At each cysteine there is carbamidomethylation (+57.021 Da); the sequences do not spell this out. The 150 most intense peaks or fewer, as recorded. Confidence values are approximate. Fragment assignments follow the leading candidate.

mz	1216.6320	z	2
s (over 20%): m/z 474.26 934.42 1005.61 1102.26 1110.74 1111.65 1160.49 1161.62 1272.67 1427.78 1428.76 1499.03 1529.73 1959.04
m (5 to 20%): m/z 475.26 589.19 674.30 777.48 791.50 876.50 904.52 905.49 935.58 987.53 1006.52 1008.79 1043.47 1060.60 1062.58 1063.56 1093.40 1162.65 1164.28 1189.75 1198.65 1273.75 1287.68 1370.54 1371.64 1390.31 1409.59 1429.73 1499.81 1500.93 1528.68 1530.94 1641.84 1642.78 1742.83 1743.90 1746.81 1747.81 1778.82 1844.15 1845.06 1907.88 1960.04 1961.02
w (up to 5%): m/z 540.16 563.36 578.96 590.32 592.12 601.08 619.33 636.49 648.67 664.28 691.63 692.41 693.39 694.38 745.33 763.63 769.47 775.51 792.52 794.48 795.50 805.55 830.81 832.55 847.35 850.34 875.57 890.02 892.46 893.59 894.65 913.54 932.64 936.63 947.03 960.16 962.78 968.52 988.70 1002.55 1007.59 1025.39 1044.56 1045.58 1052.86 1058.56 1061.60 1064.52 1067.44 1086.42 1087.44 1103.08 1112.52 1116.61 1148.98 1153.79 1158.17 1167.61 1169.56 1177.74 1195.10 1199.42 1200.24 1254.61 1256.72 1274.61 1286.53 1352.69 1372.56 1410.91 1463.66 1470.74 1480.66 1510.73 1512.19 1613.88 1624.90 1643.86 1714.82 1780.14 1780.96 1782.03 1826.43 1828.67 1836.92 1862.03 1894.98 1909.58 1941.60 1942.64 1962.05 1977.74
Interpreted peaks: 474.26: y4, 589.19: y5, 934.42: y8, 1063.56: y9, 1160.49: y10, 1370.54: y12, 1427.78: y13, 1528.68: y14, 1641.84: y15, 1778.82: y16, 1907.88: y17, 1110.74: y20^2+, 791.50: b7, 904.52: b8, 1005.61: b9, 1062.58: b10, 1272.67: b12, 1499.03: b14, 1742.83: b16, 1959.04: b18, 1008.79: b19^2+, 1510.73: y14-H2O, 636.49: b6-H2O, 987.53: b9-H2O, 1254.61: b12-H2O, 876.50: a8, 475.26: y4 iso1, 590.32: y5 iso1, 792.52: b7 iso1, 905.49: b8 iso1, 935.58: y8 iso1, 1006.52: b9 iso1, 1064.52: y9 iso1, 1161.62: y10 iso1, 1371.64: y12 iso1, 1428.76: y13 iso1, 1743.90: b16 iso1, 1960.04: b18 iso1
First choice: VIPSQEHLTGPLPEPFTN(deam)GEIR
Certainty: 98%
Calculated monoisotopic mass: 2431.2383 Da | Precursor mass error: +4.6 ppm | Bonds covered: 14 of 21 | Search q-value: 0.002 | Observed mass: 2431.249 Da

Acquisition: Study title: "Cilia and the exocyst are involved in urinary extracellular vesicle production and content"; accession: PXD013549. Organism of origin: Canis lupus familiaris. Recorded for this sample: strain: MDCK; material: extracellular vesicles from conditioned medium; medium: MEM with 5% exosome-depleted FBS; extract: ultracentrifugation pellet, tryptic digest. Digestion: trypsin. The mass spectrometer used for acquisition was LTQ Orbitrap Elite. The fragment scans are low resolution (about ±0.5 m/z).